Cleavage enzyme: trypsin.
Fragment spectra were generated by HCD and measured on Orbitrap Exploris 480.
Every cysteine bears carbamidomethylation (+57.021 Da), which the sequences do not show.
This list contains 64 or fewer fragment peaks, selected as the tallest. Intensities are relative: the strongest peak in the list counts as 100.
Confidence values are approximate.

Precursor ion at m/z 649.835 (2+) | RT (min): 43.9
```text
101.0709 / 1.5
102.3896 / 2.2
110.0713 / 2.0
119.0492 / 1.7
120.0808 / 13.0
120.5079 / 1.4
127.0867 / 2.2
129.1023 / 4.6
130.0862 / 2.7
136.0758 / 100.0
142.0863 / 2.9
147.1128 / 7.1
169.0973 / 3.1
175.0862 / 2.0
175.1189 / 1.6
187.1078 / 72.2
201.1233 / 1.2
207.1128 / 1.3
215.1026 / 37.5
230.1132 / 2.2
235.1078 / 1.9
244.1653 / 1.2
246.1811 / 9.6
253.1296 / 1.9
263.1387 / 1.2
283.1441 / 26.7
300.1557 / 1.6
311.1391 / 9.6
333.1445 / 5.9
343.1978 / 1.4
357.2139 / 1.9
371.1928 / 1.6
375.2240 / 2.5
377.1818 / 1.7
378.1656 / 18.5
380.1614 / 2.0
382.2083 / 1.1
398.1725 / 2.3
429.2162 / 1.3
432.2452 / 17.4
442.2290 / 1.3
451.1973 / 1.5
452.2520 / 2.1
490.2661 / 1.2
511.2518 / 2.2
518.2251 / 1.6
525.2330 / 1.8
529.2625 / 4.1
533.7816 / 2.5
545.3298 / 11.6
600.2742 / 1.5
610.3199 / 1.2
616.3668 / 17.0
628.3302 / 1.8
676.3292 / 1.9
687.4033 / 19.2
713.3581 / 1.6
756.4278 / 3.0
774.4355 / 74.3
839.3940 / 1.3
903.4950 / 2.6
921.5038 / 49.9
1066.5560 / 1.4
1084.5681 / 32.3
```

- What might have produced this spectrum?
  1) DVYFSAALGEVK | 0.99

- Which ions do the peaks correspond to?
  136.0758 is immonium Y | 774.4355 is y8 | 187.1078 is a2 | 921.5038 is y9 | 215.1026 is b2 | 1084.5681 is y10 | 283.1441 is int. YF-CO | 687.4033 is y7 | 378.1656 is b3 | 432.2452 is y4 | 616.3668 is y6 | 120.0808 is immonium F | 545.3298 is y5 | 246.1811 is y2 | 311.1391 is int. YF | 147.1128 is y1 | 129.1023 is y1-H2O | 756.4278 is y8-H2O | 130.0862 is y1-NH3 | 903.4950 is y9-H2O | 375.2240 is y3 | 533.7816 is y10-H2O 2+ | 398.1725 is int. YFS | 230.1132 is int. SAA | 452.2520 is y9-H2O 2+ | 380.1614 is int. YFS-H2O | 357.2139 is y3-H2O | 235.1078 is int. FS | 525.2330 is b4 | 377.1818 is int. FSAA | 371.1928 is int. ALGE | 300.1557 is int. LGE | 1066.5560 is y10-H2O | 343.1978 is int. SAAL | 207.1128 is int. FS-CO | 263.1387 is int. VY

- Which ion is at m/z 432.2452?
  For m/z 432.2452, the assignment is y4: the last 4 residues (GEVK), charge 1+.

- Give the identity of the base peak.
  For m/z 136.0758, the assignment is immonium Y: the immonium ion of tyrosine.